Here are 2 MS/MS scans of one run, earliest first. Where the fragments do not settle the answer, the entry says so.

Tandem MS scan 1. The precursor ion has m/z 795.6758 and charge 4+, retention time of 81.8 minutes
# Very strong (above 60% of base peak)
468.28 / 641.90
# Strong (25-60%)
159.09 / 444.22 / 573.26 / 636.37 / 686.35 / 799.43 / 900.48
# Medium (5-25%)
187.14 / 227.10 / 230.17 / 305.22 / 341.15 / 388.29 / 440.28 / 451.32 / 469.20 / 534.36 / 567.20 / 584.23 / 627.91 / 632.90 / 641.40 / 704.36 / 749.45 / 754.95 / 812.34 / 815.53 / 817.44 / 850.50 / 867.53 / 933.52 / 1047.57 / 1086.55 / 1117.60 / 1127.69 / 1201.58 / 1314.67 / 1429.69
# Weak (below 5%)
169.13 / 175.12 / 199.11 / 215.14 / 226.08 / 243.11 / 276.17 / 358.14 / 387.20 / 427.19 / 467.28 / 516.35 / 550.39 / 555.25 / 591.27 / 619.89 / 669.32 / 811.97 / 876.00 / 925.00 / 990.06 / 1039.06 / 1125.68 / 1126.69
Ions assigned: no ion series assigned
Peptide: not identified
Observed mass: 3178.674 Da

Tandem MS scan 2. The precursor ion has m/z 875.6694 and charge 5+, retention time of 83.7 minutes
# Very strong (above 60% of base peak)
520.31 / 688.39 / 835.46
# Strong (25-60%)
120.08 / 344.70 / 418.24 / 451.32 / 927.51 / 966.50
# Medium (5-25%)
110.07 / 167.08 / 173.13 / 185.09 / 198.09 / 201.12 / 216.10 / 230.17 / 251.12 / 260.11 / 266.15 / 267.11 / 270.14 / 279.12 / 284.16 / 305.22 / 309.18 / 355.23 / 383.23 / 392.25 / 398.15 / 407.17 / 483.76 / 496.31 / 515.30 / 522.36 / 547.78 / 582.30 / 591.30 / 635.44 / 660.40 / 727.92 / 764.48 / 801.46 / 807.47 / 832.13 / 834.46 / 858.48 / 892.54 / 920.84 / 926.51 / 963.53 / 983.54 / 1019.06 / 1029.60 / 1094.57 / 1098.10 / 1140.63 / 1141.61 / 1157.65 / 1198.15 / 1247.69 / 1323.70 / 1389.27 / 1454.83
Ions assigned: 110.07 immonium H, 120.08 immonium F, 167.08 internal-PS-H2O, 173.13 internal-SL-CO, 185.09 internal-PS, 198.09 internal-QS-H2O, 201.12 internal-SL, 216.10 internal-QS, 251.12 internal-FM-CO, 260.11 internal-MQ, 266.15 internal-PSV-H2O, 279.12 internal-FM, 284.16 internal-PSV, 305.22 intact tag, 383.23 internal-PSVV, 392.25 b1, 407.17 internal-FMQ, 451.32 y1, 496.31 internal-PSVVL, 515.30 y6 2+, 520.31 b2, 522.36 y2, 635.44 y3, 660.40 a4, 688.39 b4, 727.92 y10 2+, 764.48 y4, 801.46 y11 2+, 807.47 a5, 832.13 y20 3+, 835.46 b5, 858.48 y12 2+, 892.54 y5, 926.51 y23 3+, 966.50 b6, 983.54 y14 2+, 1019.06 y15 2+, 1029.60 y6, 1094.57 b7, 1098.10 y17 2+, 1140.63 y7-NH3, 1141.61 y18 2+, 1157.65 y7, 1198.15 y19 2+, 1247.69 y20 2+, 1389.27 y23 2+, 1454.83 y10
Peptide: (tmtpro)-SQPAFMQSSLSQPSVVLSGTAIHNFPTVQHQELAK(tmtpro) at M+1 (0.90) or (tmtpro)-SQPAFMQSSLSQ(deam)PSVVLSGTAIHNFPTVQHQELAK(tmtpro) (0.10)
A deamidated peptide is hard to tell from a heavier isotope of the unmodified one.
Matched intensity: 79% | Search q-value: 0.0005 | Observed mass: 4373.311 Da (M+1 peak) | Order not shown by the fragments: P3-A4, S8-Q12, P13-V15, G19-T20, I22-H23, P26-V28

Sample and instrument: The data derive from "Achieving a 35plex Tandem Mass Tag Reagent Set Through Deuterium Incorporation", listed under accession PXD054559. The sample originates from Homo sapiens. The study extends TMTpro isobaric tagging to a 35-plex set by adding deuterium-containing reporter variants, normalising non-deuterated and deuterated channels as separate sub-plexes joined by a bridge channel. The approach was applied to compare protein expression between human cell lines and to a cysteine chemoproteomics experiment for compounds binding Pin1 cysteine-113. Sample details: material: cells. The peptides result from digestion with trypsin. Peptides were fragmented with HCD.